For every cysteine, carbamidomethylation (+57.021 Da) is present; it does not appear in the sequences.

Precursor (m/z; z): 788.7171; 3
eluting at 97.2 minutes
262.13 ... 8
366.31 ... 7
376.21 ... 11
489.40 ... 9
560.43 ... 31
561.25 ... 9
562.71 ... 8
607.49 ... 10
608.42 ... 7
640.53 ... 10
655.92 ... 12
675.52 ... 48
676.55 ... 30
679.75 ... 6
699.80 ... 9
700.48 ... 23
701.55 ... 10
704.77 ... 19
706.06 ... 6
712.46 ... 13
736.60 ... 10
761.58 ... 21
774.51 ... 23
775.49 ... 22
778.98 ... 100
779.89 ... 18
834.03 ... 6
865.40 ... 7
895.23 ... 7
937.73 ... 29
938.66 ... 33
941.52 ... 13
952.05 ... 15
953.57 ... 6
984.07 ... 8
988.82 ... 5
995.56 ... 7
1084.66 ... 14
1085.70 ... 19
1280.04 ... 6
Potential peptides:
#1 YDGNHIPGSPLQ[Deamidated]FYVDAINSR	medium
#2 YDGNHIPGSPLQFYVDAIN[Deamidated]SR	very low
#3 YDGNHIPGSPLQFYVDAINSR selected as M+1	very low
Source protein: Filamin-C (Flnc, Q8VHX6); Precursor neutral mass: 2363.129 Da
Ion assignments, taking the likeliest candidate:
y(3) 376.21
y(4) 489.40
y(5) 560.43
y(6) 675.52
y(7) 774.51
y(8) 937.73
y(9) 1084.66
y(10)²⁺ 607.49
y(12)²⁺ 712.46
b(6) 700.48
b(9) 941.52
b(17)²⁺ 938.66
y(2) or b(2)-NH3 262.13
y(5) iso1 561.25
b(6) iso1 701.55

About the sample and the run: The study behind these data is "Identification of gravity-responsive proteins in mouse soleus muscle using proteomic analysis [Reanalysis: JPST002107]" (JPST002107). The analysed material came from Mus musculus. The digesting enzyme was trypsin. Instrument used: LTQ Orbitrap Elite. Fragmentation used: CID. Low-resolution MS/MS; allow 0.5 m/z on fragment masses.